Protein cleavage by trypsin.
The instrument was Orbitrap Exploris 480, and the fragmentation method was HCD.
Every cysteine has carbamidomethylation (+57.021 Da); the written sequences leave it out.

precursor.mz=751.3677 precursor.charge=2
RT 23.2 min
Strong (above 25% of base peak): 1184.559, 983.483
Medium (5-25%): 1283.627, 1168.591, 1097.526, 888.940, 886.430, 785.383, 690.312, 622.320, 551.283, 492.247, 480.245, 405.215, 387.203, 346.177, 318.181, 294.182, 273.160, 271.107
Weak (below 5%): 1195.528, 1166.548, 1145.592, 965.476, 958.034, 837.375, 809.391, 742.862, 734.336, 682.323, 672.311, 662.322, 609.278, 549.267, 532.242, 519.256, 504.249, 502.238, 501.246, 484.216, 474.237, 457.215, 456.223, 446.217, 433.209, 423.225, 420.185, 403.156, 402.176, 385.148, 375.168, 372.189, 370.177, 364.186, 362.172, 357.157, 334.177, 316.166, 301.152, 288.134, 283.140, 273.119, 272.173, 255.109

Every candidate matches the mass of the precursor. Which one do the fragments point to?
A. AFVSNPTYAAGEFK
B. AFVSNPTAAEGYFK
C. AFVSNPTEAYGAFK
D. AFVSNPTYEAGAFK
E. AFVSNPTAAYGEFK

Pick A, AFVSNPTYAAGEFK. The counts of b and y ions that match are 16 for A, 12 for B, 12 for C, 13 for D and 14 for E.

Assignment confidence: 99%
Peak identities:
283.140,int. VSN-H2O
294.182,y2
301.152,int. VSN
316.166,int. FVS-H2O
318.181,b3
334.177,int. FVS
362.172,int. PTY
387.203,b4-H2O
405.215,b4
423.225,y3
433.209,int. PTYA
480.245,y4
492.247,y9²⁺
501.246,b5-H2O
504.249,int. PTYAA
519.256,b5
549.267,y10²⁺
551.283,y5
622.320,y6
742.862,precursor-NH3²⁺
785.383,y7
886.430,y8
965.476,y9-H2O
983.483,y9
1097.526,y10
1166.548,y11-H2O
1184.559,y11
1283.627,y12